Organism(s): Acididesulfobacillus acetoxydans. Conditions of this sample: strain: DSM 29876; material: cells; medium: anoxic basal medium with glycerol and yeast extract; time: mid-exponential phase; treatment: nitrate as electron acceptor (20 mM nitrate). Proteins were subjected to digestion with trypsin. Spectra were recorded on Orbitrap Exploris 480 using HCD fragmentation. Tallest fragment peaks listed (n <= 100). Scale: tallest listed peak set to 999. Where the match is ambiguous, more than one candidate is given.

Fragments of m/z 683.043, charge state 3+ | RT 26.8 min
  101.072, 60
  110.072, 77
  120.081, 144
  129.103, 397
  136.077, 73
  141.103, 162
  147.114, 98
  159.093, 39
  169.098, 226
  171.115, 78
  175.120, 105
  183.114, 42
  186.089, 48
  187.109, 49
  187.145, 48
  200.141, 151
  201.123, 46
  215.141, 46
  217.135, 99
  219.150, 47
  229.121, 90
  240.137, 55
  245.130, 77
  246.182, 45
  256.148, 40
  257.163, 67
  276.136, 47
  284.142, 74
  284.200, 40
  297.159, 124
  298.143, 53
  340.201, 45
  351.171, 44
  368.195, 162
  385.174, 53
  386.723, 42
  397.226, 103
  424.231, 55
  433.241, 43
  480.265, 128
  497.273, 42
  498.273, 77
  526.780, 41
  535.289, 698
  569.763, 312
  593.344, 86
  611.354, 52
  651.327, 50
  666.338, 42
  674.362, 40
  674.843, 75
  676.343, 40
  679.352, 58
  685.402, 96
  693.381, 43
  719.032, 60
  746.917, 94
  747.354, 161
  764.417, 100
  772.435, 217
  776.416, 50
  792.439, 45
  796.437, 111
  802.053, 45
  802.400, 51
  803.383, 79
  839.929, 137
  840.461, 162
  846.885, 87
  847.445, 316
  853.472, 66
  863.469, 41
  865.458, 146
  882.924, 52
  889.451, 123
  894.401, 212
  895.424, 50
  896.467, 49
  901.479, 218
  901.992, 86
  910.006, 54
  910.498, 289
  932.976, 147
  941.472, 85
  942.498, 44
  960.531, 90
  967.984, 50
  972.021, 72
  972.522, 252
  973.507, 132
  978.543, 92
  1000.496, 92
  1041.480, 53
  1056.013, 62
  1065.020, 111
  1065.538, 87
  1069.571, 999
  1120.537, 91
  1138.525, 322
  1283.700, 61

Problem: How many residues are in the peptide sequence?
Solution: Residue count: 19.

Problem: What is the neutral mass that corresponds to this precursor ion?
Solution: By the relation M = (m/z − 1.00728) × 3, M is 2046.107 Da.

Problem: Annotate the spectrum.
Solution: y1+ = 147.11, y3++ = 187.11, y6+ = 685.40, y7+ = 772.44, y7++ = 386.72, y8+ = 901.48, y9+ = 972.52, y10+ = 1069.57, y10++ = 535.29, y12+ = 1283.70, y15++ = 840.46, b2+ = 169.10, b3+ = 240.14, b4+ = 368.20, b6+ = 651.33, b7+ = 764.42, b8+ = 865.46, b9+ = 978.54, y1-H2O+ = 129.10, y5-NH3+ = 611.35, y10-NH3++ = 526.78, b4-NH3+ = 351.17, b8-H2O+ = 847.45, b9-H2O+ = 960.53, b18-NH3++ = 942.50, a2+ = 141.10, a4+ = 340.20, LT-CO internal = 187.15, LT internal = 215.14, PW internal = 284.14, PAQ internal = 297.16, PAE internal = 298.14, PAES internal = 385.17, PWL internal = 397.23, PWLT internal = 498.27, PAQPWL internal = 693.38, imm(Q) = 101.07, imm(W) = 159.09

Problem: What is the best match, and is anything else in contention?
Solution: APAQPWLTIPAESGVRPEK
Estimated confidence: almost certain
Could also be: none